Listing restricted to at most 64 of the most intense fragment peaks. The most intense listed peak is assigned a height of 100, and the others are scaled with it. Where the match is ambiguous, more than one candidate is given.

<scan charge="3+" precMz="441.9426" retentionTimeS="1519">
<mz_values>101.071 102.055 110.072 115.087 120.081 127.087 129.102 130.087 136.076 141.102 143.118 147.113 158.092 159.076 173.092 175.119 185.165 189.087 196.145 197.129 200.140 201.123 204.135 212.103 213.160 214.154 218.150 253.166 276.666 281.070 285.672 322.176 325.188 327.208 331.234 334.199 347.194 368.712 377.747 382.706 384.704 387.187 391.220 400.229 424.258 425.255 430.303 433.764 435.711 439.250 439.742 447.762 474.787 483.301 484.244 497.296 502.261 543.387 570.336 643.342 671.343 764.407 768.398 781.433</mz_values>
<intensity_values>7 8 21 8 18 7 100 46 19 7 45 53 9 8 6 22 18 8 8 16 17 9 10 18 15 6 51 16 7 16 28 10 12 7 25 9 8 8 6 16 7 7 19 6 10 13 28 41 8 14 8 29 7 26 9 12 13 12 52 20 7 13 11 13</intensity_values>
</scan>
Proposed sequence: [Carbamidomethyl]-LRKDPNIVIAK
ID confidence: 30%
Also possible: LRKD[Carbamidomethyl]PNIVIAK 30%; LRK[Carbamidomethyl]DPNIVIAK 10%
Observed mass: 1322.806 Da
Ions assigned, taking the likeliest candidate: y1 (147.11) | y2 (218.15) | y3 (331.23) | y4 (430.30) | y5 (543.39) | y7 2+ (377.75) | b4 (570.34) | b4 2+ (285.67) | b5 2+ (334.20) | b6 (781.43) | b6 2+ (391.22) | b7 2+ (447.76) | b8 2+ (497.30) | y1-H2O (129.10) | y1-NH3 (130.09) | y2-H2O (200.14) | y2-NH3 (201.12) | b4-H2O 2+ (276.67) | b6-NH3 (764.41) | b6-NH3 2+ (382.71) | b7-NH3 2+ (439.25) | a1 (143.12) | int. IV-CO (185.17) | int. PN (212.10) | int. IV (213.16) | int. PNI (325.19) | int. RKD (400.23) | int. PNIV (424.26)

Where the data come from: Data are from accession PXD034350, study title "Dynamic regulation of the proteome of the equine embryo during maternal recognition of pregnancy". This sample is of Equus caballus origin. Experimental condition: material: embryo (conceptus). Digestion of the proteins employed trypsin. Spectra from Q Exactive HF, fragmentation method HCD.